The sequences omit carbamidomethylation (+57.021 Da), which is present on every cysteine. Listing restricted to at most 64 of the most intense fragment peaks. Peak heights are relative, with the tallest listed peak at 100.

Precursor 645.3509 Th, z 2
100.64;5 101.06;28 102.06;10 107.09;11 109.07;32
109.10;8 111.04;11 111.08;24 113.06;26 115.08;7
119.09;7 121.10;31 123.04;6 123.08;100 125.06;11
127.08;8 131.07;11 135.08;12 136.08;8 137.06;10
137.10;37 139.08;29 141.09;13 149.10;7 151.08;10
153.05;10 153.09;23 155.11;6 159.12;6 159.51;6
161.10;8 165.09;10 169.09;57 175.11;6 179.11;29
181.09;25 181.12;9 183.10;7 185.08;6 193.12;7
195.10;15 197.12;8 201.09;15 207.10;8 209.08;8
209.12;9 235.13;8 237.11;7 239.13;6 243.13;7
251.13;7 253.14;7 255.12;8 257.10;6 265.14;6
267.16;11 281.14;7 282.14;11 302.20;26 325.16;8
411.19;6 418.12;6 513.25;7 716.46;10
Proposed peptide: (-17.03)-QVAEYLETLLK - highly likely, 90%
Modified residues: cyclisation to pyroglutamate on the N-terminus
Elemental formula: C60H96N12O19
Precursor error: -3.3 ppm
Share of listed intensity explained: 5%
From protein: Heat shock protein Hsp90 (HSP90, B7GEF7)
Location: 591-601
Precursor neutral mass: 1288.687 Da
Residues whose order the peaks leave open: Q1-A3, L6-K11
Ions assigned: 102.06 -> immonium E, 136.08 -> immonium Y, 282.14 -> b3, 411.19 -> b4, 716.46 -> y6

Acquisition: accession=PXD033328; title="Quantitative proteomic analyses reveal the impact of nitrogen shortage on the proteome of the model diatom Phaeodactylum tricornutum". The sample comes from Phaeodactylum tricornutum. Proteolysis was carried out with trypsin. Spectra were acquired by HCD fragmentation; the instrument was Q Exactive HF.